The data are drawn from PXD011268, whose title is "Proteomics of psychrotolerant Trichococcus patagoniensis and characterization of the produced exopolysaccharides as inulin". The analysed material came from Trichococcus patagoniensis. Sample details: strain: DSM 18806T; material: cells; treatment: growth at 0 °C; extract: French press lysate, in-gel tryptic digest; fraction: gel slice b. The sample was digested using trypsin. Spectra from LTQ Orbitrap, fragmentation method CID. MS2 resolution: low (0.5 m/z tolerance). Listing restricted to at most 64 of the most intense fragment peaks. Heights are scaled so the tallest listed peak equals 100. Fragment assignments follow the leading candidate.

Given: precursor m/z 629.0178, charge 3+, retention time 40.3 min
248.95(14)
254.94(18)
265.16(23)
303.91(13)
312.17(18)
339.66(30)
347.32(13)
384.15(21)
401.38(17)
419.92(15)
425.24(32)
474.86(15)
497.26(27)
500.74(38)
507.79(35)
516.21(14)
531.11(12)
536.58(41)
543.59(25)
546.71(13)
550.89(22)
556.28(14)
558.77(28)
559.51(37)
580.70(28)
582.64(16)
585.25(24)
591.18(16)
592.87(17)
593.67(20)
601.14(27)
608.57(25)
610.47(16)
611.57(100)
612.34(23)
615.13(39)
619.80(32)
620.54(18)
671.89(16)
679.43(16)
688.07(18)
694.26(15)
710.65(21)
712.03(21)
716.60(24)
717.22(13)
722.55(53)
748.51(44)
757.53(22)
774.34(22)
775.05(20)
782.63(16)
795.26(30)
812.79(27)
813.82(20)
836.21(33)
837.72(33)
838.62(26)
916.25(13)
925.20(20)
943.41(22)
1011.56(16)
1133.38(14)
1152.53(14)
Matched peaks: 716.60 = y6 | 507.79 = y9^2 +LSP | 550.89 = y10^2 +S | 671.89 = y12^2 +LE | 543.59 = b6
Match: ALGSDVLESLSPTQQVIK (90%)
Modifications: none | Elemental formula: C82H141N21O29 | Monoisotopic mass: 1884.0204 Da | Precursor mass error: +5.9 ppm | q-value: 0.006 | Protein match: Signal recognition particle protein (ffh, A0A2T5IAF9) | Residues: 60-77 | Taxon: Trichococcus patagoniensis | Order not shown by the fragments: A1-V6, L7-E8, L10-P12, T13-K18